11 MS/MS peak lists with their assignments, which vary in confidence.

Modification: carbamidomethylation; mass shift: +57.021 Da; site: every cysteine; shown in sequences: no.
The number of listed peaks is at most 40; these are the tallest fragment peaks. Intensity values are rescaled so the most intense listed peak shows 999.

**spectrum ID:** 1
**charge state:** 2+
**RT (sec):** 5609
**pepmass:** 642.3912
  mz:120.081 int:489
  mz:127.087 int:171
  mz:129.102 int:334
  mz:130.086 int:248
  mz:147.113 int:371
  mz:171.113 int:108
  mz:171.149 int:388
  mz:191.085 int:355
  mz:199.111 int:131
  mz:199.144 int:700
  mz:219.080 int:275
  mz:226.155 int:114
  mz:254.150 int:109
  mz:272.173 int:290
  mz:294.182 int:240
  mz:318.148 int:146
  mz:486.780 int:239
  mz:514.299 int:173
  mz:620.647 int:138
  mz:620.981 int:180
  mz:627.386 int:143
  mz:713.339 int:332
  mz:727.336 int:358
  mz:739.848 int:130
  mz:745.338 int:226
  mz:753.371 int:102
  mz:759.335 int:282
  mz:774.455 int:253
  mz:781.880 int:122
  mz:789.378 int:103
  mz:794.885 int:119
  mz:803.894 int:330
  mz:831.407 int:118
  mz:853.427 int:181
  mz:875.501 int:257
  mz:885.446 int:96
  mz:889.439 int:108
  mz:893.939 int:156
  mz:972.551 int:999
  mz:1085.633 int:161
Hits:
  VVLPTFILEPR	99%
Precursor error: +2.3 ppm
Backbone bonds with an ion: 7 of 10
Protein match: Oxysterol-binding protein-related protein 8 (OSBPL8, Q9BZF1)
Residues the ladder does not order: L8-E9, P10-R11
Peak identities: {"imm. F": 120.081, "a2": 171.149, "b2": 199.144, "y2": 272.173, "y8++": 486.780, "y4": 514.299, "y5": 627.386, "y6": 774.455, "y7": 875.501, "y8": 972.551, "y9": 1085.633}

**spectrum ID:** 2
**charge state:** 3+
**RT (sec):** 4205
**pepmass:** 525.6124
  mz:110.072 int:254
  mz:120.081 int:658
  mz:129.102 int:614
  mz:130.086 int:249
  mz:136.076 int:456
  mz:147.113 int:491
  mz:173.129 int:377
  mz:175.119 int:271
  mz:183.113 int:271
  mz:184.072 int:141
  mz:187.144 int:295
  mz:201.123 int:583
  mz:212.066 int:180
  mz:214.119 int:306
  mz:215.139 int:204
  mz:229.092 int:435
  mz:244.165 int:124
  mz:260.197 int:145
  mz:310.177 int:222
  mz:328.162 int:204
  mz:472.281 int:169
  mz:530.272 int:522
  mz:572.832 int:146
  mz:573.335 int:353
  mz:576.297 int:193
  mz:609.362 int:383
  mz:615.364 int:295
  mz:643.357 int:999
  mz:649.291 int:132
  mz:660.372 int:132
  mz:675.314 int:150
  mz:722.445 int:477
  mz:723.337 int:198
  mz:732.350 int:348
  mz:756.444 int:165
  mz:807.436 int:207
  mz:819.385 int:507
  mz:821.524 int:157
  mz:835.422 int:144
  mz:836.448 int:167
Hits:
  REPFLLSGGDDGALK	90%
Precursor error: +3.4 ppm
Backbone bonds with an ion: 6 of 14
Protein match: Glutamate-rich WD repeat-containing protein 1 (GRWD1, Q9BQ67)
Residues the ladder does not order: R1-F4, G8-A13
Peak identities: {"imm. F": 120.081, "y1-H2O": 129.102, "y1-NH3": 130.086, "y1": 147.113, "y2": 260.197, "b4": 530.272, "a5": 615.364, "b5": 643.357, "y8": 732.350, "b6": 756.444, "y9": 819.385}

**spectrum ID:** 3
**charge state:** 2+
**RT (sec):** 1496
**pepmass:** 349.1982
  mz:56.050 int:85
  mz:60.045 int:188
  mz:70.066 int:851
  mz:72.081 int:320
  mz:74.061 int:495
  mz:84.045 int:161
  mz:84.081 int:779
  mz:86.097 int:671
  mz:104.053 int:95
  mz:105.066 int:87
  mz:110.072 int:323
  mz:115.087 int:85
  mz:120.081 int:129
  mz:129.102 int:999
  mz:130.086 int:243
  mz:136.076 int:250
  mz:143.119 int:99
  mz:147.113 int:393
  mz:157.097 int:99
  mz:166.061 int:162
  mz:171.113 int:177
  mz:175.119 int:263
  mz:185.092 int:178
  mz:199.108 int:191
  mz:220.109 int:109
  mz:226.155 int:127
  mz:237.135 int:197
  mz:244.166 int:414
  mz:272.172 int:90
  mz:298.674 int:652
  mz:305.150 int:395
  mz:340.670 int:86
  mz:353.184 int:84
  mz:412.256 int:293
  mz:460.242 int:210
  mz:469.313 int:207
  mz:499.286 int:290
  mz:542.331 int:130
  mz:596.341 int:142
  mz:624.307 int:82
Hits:
  TPSPAPK	99%
Precursor error: +1.7 ppm
Backbone bonds with an ion: 5 of 6
Residues the ladder does not order: P4-A5
Peak identities: {"imm. S": 60.045, "imm. P": 70.066, "a1": 74.061, "imm. K-NH3": 84.081, "y1-H2O": 129.102, "y1-NH3": 130.086, "y1": 147.113, "a2": 171.113, "b2": 199.108, "y2-H2O": 226.155, "y2": 244.166, "y6++": 298.674, "PSPA internal": 353.184, "y4": 412.256, "y5": 499.286, "y6": 596.341}

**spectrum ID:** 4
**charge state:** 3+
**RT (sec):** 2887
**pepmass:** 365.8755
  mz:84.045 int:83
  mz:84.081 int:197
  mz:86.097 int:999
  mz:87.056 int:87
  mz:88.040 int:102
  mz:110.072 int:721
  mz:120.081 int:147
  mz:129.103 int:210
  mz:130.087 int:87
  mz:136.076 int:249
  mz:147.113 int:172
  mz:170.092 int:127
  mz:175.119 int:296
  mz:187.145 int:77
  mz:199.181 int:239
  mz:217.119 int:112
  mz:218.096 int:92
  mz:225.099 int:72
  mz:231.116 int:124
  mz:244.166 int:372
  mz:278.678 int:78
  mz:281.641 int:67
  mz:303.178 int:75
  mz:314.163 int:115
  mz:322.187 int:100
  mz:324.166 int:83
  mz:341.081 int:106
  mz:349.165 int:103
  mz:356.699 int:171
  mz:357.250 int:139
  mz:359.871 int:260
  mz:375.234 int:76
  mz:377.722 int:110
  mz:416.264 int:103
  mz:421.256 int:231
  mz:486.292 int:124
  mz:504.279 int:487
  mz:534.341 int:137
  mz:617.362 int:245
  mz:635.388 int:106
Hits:
  HSVHTLVFR	99%
Precursor error: +5.6 ppm
Backbone bonds with an ion: 7 of 8
Protein match: Pleiotropic regulator 1 (PLRG1, O43660)
Residues the ladder does not order: H1-S2
Peak identities: {"imm. L/I": 86.097, "imm. H": 110.072, "imm. F": 120.081, "y1": 175.119, "b2": 225.099, "b4++": 231.116, "b5++": 281.641, "y2": 322.187, "b3": 324.166, "parent-H2O+++": 359.871, "y6-H2O++": 377.722, "y3": 421.256, "y4": 534.341, "y5": 635.388}

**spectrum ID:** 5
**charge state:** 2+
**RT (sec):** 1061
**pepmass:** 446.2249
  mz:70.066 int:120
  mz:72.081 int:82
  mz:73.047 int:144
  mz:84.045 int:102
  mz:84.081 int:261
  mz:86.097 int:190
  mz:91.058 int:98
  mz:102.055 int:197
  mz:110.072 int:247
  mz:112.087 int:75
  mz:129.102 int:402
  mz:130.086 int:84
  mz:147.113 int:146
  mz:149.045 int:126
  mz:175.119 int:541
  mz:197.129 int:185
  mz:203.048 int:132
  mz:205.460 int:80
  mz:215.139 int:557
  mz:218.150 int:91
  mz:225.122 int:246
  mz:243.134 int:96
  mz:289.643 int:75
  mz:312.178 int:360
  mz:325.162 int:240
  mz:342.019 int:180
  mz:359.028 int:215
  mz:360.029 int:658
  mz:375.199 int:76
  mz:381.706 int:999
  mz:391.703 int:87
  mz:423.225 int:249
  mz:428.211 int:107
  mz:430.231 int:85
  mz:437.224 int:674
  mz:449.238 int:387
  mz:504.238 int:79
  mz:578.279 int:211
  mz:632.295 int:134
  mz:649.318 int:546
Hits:
  ELAEHHR	99%
Precursor error: -0.7 ppm
Backbone bonds with an ion: 6 of 6
Protein match: Constitutive coactivator of peroxisome proliferator-activated receptor gamma (FAM120B, Q96EK7)
Residues the ladder does not order: none
Peak identities: {"imm. E-H2O": 84.045, "imm. L/I": 86.097, "a1": 102.055, "imm. H": 110.072, "imm. R-NH3": 112.087, "y1": 175.119, "a2": 215.139, "b2-H2O": 225.122, "b2": 243.134, "y4++": 289.643, "y2": 312.178, "y5++": 325.162, "y6++": 381.706, "parent-H2O++": 437.224, "y3": 449.238, "y4": 578.279, "y5-NH3": 632.295, "y5": 649.318}

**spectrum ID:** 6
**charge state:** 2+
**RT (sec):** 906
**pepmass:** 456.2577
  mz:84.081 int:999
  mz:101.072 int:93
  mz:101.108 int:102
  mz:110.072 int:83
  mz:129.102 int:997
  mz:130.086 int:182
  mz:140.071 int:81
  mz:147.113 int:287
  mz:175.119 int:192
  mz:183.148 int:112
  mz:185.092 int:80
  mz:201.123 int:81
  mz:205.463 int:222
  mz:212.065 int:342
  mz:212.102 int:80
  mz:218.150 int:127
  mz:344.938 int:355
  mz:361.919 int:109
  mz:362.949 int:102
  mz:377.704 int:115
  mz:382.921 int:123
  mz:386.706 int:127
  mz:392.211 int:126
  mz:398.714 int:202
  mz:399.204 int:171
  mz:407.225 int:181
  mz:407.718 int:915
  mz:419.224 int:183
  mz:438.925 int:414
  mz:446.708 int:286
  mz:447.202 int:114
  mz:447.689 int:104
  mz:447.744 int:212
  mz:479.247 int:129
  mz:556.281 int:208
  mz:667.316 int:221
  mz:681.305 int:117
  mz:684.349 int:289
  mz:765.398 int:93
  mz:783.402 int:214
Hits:
  KVQHSNAK	99%
Precursor error: +2.6 ppm
Backbone bonds with an ion: 6 of 7
Residues the ladder does not order: S5-N6
Peak identities: {"imm. K-NH3": 84.081, "imm. Q": 101.072, "a1": 101.108, "imm. H": 110.072, "y1-H2O": 129.102, "y1-NH3": 130.086, "y1": 147.113, "y2-NH3": 201.123, "y2": 218.150, "y7++": 392.211, "y4": 419.224, "parent-NH3++": 447.744, "y5": 556.281, "y6-NH3": 667.316, "y6": 684.349, "b7": 765.398, "y7": 783.402}

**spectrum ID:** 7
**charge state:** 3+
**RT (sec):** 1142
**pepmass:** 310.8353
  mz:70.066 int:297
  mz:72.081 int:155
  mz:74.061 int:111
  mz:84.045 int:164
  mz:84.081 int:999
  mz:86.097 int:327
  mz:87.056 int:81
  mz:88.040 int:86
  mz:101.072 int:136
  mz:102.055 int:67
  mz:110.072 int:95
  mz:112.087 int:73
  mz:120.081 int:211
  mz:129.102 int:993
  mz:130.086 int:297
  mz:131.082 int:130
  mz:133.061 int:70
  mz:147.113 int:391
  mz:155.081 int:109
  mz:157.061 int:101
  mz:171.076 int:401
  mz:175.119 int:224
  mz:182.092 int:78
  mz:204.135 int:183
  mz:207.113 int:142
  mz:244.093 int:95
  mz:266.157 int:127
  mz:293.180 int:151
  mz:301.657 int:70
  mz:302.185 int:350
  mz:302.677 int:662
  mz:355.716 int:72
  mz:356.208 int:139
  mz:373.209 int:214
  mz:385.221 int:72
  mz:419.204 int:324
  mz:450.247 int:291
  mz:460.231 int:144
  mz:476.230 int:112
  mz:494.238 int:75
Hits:
  SDQVKPEK	70%
Peak identities: {"imm. P": 70.066, "imm. V": 72.081, "y1++": 74.061, "imm. E-H2O": 84.045, "imm. K-NH3": 84.081, "imm. D": 88.040, "imm. Q": 101.072, "imm. E": 102.055, "y1-H2O": 129.102, "y1-NH3": 130.086, "y1": 147.113, "y6-H2O++": 355.716, "y6-NH3++": 356.208, "y3": 373.209}

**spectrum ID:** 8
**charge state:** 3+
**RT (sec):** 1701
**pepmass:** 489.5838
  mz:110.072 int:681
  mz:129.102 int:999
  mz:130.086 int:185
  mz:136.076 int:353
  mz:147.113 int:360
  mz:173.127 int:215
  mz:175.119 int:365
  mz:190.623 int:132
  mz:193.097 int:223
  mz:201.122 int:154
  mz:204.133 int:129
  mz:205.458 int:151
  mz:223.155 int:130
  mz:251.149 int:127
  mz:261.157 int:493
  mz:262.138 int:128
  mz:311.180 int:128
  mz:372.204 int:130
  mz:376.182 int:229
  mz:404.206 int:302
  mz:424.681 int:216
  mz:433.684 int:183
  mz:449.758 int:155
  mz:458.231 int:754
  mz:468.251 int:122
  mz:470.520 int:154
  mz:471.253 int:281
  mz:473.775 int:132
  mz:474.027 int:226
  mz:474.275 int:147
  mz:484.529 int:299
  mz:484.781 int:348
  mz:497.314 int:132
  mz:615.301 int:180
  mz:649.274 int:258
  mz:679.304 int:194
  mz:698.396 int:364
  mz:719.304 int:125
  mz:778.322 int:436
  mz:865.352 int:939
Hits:
  HIAM[+15.9949]HYSNPRPK	90%
Precursor error: +3.2 ppm
Backbone bonds with an ion: 4 of 11
Protein match: RNA-binding protein 5 (RBM5, P52756)
Residues the ladder does not order: H1-I2, A3-Y6, S7-N8, P9-P11
Peak identities: {"imm. H": 110.072, "y1-H2O": 129.102, "y1-NH3": 130.086, "imm. Y": 136.076, "y1": 147.113, "a2": 223.155, "b2": 251.149, "parent-CH4SO+++": 468.251, "y4": 497.314, "y6": 698.396}

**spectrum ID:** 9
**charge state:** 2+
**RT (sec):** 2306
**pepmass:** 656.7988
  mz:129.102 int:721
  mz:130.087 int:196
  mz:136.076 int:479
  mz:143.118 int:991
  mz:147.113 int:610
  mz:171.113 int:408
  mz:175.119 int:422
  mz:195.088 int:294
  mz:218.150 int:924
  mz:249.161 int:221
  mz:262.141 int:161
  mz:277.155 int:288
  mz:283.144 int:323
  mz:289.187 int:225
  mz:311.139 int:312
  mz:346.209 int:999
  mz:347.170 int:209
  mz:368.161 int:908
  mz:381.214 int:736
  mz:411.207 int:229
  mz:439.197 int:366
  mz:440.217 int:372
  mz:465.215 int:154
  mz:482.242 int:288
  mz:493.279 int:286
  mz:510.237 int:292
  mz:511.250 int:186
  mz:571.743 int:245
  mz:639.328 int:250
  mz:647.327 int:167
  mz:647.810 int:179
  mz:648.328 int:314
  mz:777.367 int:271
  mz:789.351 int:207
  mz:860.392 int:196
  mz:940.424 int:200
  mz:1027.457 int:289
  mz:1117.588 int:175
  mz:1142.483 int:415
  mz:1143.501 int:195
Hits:
  GLDSYEEKEDK	99%
Precursor error: +0.0 ppm
Backbone bonds with an ion: 7 of 10
Protein match: Centrosomal AT-AC splicing factor (CENATAC, Q86UT8)
Residues the ladder does not order: G1-L2, E7-E9
Peak identities: {"y1-H2O": 129.102, "y1-NH3": 130.087, "imm. Y": 136.076, "a2": 143.118, "y1": 147.113, "b2": 171.113, "y2": 262.141, "y9++": 571.743, "y5": 648.328, "y6": 777.367, "y7": 940.424, "y8": 1027.457, "y9": 1142.483}

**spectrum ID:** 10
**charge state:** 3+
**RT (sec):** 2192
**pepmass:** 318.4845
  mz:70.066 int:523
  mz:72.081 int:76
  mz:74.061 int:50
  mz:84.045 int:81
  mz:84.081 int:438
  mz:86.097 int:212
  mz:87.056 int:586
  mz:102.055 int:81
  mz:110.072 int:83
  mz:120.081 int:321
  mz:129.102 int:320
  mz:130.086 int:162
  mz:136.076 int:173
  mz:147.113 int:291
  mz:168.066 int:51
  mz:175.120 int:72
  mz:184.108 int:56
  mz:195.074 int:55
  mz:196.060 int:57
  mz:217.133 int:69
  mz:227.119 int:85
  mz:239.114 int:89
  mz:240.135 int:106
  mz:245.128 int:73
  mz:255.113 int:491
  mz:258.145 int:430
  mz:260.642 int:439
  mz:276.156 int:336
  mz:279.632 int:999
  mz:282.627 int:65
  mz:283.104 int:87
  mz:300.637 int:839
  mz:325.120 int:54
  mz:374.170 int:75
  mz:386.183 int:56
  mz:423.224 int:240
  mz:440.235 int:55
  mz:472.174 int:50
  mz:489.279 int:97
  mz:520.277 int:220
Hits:
  THFEYEK	90%
Precursor error: +2.7 ppm
Backbone bonds with an ion: 4 of 6
Protein match: Tight junction protein 1 (TJP1, Q07157)
Residues the ladder does not order: T1-H2, E4-Y5
Peak identities: {"y1++": 74.061, "imm. E-H2O": 84.045, "imm. K-NH3": 84.081, "imm. E": 102.055, "imm. H": 110.072, "imm. F": 120.081, "y1-H2O": 129.102, "y1-NH3": 130.086, "imm. Y": 136.076, "y1": 147.113, "b2": 239.114, "y2-H2O": 258.145, "y2": 276.156, "b3": 386.183}

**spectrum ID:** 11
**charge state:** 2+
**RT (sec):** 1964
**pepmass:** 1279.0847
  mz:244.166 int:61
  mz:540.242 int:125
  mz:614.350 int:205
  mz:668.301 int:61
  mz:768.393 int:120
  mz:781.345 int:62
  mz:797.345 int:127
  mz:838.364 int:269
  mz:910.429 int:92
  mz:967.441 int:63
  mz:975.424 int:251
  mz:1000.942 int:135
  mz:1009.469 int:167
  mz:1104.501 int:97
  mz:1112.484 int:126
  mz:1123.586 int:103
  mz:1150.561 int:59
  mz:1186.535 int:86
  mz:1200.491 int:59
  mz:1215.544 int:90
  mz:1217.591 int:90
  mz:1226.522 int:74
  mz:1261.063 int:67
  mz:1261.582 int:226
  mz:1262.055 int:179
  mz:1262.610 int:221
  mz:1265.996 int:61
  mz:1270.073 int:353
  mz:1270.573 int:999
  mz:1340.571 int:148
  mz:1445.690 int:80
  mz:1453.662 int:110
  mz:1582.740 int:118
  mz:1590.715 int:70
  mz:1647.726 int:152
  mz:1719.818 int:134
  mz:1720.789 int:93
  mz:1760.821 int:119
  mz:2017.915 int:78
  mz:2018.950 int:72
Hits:
  VSTHDQELGHLNNHHGGSSSSGGSR	99%
Precursor error: +3.8 ppm
Backbone bonds with an ion: 12 of 24
Protein match: EMILIN-1 (EMILIN1, Q9Y6C2)
Residues the ladder does not order: V1-D5, G17-R25
Peak identities: {"b5": 540.242, "b6": 668.301, "y9": 781.345, "b7": 797.345, "y10": 838.364, "b8": 910.429, "b9": 967.441, "y11": 975.424, "y20-NH3++": 1000.942, "y20++": 1009.469, "b10": 1104.501, "y12": 1112.484, "b11": 1217.591, "y13": 1226.522, "parent-H2O++": 1270.073, "parent-NH3++": 1270.573, "y14": 1340.571, "b13": 1445.690, "y15": 1453.662, "b14": 1582.740, "y16": 1590.715, "y17": 1647.726, "y18": 1760.821, "y20": 2017.915}

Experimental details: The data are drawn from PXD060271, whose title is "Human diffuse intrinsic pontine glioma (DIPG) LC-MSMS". This sample is of Homo sapiens origin. Digested with trypsin. Measured on Q Exactive HF (HCD).